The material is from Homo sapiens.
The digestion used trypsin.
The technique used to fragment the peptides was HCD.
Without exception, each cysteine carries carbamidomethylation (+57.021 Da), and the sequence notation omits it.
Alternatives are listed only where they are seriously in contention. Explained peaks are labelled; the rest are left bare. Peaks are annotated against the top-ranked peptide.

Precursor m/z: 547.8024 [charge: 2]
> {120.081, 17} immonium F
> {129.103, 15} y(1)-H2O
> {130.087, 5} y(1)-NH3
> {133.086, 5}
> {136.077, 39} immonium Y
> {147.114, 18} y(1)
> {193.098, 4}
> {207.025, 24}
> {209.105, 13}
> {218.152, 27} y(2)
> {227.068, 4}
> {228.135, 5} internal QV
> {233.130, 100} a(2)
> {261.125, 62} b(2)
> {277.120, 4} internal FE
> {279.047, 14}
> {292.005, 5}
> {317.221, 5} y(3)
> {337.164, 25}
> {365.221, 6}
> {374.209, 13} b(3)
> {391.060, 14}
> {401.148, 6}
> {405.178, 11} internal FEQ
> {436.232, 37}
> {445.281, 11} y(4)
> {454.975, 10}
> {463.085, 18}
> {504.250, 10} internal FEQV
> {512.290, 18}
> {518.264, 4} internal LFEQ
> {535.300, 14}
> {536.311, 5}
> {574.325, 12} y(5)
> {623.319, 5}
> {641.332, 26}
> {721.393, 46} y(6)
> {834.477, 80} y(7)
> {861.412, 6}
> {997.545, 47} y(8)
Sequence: PYLFEQVAK (prob. 99%)
Modifications: none
Molecular formula: C53H79N11O14
Theoretical neutral mass: 1093.5808 Da
Bonds covered: 8 of 8
Protein match: Protein FAM161B (FAM161B, Q96MY7)
Protein positions: 547-555
Species: Homo sapiens
Observed mass: 1093.590 Da